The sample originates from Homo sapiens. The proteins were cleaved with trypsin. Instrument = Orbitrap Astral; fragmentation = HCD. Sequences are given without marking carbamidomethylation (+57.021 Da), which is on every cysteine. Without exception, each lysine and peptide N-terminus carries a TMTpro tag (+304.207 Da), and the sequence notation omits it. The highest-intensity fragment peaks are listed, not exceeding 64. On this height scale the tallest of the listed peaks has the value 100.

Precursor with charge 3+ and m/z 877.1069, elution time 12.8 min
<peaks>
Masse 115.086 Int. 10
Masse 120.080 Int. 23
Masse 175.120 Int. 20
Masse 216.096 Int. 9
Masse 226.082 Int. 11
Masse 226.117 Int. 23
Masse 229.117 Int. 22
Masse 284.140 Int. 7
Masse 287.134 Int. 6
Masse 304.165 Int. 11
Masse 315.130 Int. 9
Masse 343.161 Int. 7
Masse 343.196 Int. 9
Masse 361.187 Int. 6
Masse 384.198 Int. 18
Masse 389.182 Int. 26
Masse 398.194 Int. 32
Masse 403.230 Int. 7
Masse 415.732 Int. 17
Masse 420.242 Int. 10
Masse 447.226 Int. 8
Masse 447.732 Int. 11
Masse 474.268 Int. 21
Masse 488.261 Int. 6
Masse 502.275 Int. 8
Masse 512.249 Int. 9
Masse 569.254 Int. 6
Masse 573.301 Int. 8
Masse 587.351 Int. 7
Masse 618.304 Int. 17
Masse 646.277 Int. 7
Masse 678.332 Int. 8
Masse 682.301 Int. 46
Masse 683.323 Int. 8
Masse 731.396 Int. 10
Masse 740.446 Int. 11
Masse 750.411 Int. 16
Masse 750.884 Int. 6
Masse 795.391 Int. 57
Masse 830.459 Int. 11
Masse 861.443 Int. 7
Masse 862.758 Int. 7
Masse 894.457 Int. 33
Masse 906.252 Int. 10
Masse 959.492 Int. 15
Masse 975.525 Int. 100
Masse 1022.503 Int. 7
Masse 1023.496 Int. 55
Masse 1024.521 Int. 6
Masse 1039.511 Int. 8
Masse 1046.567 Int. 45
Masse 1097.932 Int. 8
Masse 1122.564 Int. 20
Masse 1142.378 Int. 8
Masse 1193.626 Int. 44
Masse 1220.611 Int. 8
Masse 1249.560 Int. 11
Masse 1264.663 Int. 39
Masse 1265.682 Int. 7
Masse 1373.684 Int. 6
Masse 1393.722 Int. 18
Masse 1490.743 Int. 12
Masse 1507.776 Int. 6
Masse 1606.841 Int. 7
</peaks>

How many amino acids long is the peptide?
Number of residues: 20.

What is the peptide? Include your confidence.
#1 DM[+15.9949]DLVEVNEAFAPQYLAVER	almost certain, 99%

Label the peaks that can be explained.
- 175.120: y1
- 304.165: y2
- 403.230: y3
- 474.268: y4
- 587.351: y5
- 750.411: y6
- 975.525: y8
- 488.261: y8++
- 1046.567: y9
- 1193.626: y10
- 1264.663: y11
- 1393.722: y12
- 1507.776: y13
- 1606.841: y14
- 420.242: b1
- 682.301: b3
- 795.391: b4
- 894.457: b5
- 1023.496: b6
- 1122.564: b7
- 287.134: y2-NH3
- 861.443: y7-NH3
- 1490.743: y13-NH3
- 618.304: b3-CH4SO
- 830.459: b5-CH4SO
- 226.117: int(PQ)
- 229.117: int(DL)
- 315.130: int(NEA)
- 343.161: int(EVN)
- 389.182: int(PQY)
- 573.301: int(PQYLA)
- 120.080: Imm-F

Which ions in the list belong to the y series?
y1, y2, y3, y4, y5, y6, y8, y9, y10, y11, y12, y13 and y14.

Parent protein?
3-ketoacyl-CoA thiolase, mitochondrial (ACAA2, P42765), residues 313 to 332.

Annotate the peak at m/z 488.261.
Identity of m/z 488.261: y8++ - the last 8 residues (PQYLAVER), charge 2+.

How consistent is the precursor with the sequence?
Computed m/z 877.1095, giving -2.9 ppm error.